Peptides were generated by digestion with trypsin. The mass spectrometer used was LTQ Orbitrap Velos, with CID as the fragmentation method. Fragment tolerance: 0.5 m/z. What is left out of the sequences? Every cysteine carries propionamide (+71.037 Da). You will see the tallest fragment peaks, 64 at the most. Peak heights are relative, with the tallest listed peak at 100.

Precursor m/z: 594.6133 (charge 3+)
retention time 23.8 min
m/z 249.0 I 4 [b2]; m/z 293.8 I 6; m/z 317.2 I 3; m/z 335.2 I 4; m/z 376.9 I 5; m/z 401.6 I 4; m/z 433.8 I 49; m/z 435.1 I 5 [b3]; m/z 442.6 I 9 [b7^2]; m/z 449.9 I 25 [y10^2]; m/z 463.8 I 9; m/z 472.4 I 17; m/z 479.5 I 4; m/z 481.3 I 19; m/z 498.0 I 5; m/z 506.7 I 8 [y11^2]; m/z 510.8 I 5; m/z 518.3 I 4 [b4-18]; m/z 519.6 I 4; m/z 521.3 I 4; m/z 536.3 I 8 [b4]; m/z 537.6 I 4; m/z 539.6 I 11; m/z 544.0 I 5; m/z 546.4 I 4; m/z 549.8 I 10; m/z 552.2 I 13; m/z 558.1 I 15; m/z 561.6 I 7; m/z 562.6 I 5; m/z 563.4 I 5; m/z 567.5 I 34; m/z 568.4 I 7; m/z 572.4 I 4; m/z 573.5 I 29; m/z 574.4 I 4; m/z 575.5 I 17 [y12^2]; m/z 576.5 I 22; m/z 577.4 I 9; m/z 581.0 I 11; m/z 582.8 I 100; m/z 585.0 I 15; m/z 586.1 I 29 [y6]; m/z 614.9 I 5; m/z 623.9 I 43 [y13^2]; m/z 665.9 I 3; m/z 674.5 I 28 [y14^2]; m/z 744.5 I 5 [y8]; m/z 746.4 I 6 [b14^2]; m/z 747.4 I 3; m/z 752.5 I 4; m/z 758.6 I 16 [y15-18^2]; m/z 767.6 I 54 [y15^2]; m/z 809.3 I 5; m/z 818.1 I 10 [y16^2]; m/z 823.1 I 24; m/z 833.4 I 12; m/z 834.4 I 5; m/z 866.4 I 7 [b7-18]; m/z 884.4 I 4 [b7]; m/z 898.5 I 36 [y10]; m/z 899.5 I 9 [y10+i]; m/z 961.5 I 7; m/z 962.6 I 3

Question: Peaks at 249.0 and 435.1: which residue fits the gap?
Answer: The spacing of 186.1 matches tryptophan (W), whose residue mass is 186.1.

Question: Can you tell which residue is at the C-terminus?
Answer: That is lysine (K).

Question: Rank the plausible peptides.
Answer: {"M[Oxidation]TWTPHNPGGTPPTSGK": "confident"}

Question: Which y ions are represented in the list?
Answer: y6, y8, y10, y11, y12, y13, y14, y15 and y16.

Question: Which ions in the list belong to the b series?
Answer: b2, b3, b4, b7 and b14.

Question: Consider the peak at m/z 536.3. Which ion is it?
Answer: The ion observed at m/z 536.3 is b4. It represents the first 4 residues (MTWT), charge 1+.

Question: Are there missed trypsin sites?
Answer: Missed cleavages: none.